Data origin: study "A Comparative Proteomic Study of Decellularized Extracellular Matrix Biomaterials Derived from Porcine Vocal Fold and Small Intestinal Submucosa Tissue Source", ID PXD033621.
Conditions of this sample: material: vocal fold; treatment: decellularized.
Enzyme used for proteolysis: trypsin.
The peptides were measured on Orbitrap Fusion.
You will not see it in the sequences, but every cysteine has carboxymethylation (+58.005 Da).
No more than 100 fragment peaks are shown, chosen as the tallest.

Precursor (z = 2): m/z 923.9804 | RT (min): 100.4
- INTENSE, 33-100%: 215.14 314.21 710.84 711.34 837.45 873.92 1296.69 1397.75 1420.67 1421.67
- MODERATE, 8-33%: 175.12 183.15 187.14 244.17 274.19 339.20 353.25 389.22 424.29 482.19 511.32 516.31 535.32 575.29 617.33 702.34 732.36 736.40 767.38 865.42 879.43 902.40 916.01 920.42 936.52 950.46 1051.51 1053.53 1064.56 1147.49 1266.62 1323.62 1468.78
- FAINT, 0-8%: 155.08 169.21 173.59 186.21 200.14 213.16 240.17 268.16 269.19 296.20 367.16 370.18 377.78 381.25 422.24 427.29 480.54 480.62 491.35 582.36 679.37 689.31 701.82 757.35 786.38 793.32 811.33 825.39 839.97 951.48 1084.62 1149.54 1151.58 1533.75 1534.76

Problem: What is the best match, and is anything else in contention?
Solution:
1. TLVLPGSQTAFDLDDVR | 0.99

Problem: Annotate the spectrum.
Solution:
ion	m/z
y1	175.12
a2	187.14
b2	215.14
internal LPG	268.16
y2	274.19
b3-H2O	296.20
b3	314.21
internal PGSQ	370.18
y3	389.22
b4	427.29
y5	617.33
y13-H2O(2+)	701.82
y13-NH3(2+)	702.34
y13(2+)	710.84
y13(2+) iso1	711.34
y6	732.36
y14(2+)	767.38
y7	879.43
y8	950.46
y9	1051.51
y11	1266.62
y12	1323.62
y13	1420.67
y13 iso1	1421.67
y14	1533.75

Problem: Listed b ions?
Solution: b2, b3 and b4.